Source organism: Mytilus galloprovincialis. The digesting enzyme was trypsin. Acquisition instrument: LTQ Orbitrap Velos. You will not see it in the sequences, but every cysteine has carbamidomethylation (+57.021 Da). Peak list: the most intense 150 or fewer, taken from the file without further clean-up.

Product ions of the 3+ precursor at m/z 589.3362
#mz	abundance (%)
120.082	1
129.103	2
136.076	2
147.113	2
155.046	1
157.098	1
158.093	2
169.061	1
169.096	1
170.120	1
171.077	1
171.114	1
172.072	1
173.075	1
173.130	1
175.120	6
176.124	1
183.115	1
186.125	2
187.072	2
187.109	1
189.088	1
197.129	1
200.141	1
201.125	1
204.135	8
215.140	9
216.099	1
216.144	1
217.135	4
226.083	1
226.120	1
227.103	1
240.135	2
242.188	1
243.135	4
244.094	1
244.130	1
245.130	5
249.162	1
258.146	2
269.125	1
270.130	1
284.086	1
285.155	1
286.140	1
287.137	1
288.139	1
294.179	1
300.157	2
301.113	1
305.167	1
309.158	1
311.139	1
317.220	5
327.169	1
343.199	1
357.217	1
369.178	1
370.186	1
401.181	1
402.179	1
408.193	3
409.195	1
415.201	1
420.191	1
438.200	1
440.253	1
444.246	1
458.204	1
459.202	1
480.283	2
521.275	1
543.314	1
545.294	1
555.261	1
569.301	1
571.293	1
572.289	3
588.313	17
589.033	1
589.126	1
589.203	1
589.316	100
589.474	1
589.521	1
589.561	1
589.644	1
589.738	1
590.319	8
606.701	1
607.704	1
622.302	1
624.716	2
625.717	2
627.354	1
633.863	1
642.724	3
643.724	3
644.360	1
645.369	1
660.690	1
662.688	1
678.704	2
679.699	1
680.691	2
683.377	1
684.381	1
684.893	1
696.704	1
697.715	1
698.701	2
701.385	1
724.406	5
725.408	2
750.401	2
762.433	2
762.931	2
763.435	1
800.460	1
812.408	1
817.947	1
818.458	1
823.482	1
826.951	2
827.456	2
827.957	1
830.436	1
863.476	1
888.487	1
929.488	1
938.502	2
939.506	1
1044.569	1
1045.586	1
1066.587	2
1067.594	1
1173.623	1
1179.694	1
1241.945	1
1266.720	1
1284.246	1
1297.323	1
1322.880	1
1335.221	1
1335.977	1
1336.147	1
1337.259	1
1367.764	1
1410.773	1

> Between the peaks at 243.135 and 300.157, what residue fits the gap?
With a residue mass of 57.021, glycine (G) matches the gap of 57.022.

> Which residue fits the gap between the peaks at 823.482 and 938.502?
Delta = 115.020; match: aspartate (D) (residue mass 115.027).

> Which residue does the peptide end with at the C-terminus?
That is lysine (K).

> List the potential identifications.
IEGVTSLKDVPFYLGK, 99%

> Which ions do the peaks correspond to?
m/z 147.113: y1
m/z 204.135: y2
m/z 317.220: y3
m/z 480.283: y4
m/z 627.354: y5
m/z 724.406: y6
m/z 823.482: y7
m/z 938.502: y8
m/z 1066.587: y9
m/z 1179.694: y10
m/z 1266.720: y11
m/z 633.863: y11++
m/z 1367.764: y12
m/z 684.381: y12++
m/z 762.433: y14++
m/z 826.951: y15++
m/z 243.135: b2
m/z 300.157: b3
m/z 129.103: y1-H2O
m/z 186.125: y2-H2O
m/z 187.109: y2-NH3
m/z 817.947: y15-H2O++
m/z 569.301: b6-H2O
m/z 215.140: a2
m/z 240.135: int GVT-H2O
m/z 258.146: int GVT
m/z 286.140: int EGV
m/z 343.199: int KDV
m/z 357.217: int LKD
m/z 408.193: int PFY
m/z 440.253: int KDVP
m/z 444.246: int SLKD
m/z 521.275: int PFYL
m/z 120.082: immonium F
m/z 136.076: immonium Y
m/z 216.144: a2 M+1
m/z 409.195: int PFY M+1
m/z 725.408: y6 M+1
m/z 762.931: y14++ M+1
m/z 763.435: y14++ M+2
m/z 827.456: y15++ M+1
m/z 827.957: y15++ M+2
m/z 939.506: y8 M+1
m/z 1067.594: y9 M+1

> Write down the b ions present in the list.
b2 and b3.

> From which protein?
Large ribosomal subunit protein eL33 (MGAL_10B075712, A0A8B6D618), residues 40 to 55.

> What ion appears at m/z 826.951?
The identity of the m/z 826.951 peak is y15++: the last 15 residues (EGVTSLKDVPFYLGK), charge 2+.